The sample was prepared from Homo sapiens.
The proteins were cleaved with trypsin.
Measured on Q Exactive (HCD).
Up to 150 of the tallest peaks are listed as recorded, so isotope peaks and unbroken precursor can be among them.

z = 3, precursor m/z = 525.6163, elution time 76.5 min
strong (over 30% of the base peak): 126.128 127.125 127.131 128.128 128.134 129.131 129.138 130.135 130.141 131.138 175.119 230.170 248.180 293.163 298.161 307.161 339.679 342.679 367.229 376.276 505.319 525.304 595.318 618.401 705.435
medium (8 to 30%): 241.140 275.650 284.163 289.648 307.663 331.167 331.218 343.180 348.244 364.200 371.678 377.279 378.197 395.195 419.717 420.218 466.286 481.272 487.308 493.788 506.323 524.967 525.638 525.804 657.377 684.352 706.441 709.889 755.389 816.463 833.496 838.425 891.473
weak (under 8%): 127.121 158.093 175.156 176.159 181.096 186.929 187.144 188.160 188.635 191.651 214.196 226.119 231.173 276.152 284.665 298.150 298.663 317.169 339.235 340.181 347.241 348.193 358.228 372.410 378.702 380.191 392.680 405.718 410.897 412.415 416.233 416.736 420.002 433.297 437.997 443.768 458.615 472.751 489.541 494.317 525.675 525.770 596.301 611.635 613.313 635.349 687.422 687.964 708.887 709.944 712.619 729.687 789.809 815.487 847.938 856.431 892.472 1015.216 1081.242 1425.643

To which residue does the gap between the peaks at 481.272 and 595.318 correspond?
The gap equals 114.046 and corresponds to asparagine (N), which has a residue mass of 114.043.

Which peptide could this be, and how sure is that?
[TMT6plex]-HNNM[Oxidation]QSLEK[TMT6plex]
Conf.: 99%

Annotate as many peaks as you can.
126.13,reporter
127.12,reporter
127.13,reporter
127.13,reporter
128.13,reporter
128.13,reporter
129.13,reporter
129.14,reporter
130.14,reporter
130.14,reporter
131.14,reporter
230.17,whole tag
231.17,whole tag isotope
241.14,b2++
289.65,b3-NH3++
298.16,b3++
298.66,b3++ isotope
339.24,a1
367.23,b1
371.68,b4++
376.28,y1
377.28,y1 isotope
481.27,b2
487.31,y2-H2O
505.32,y2
506.32,y2 isotope
595.32,b3
596.30,y8-NH3++
618.40,y3
687.42,y4-H2O
705.44,y4
706.44,y4 isotope
815.49,y5-H2O
816.46,y5-NH3
833.50,y5

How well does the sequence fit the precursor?
A theoretical m/z of 525.6169 puts the error at -1.1 ppm.

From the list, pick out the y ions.
y1, y2, y3, y4 and y5.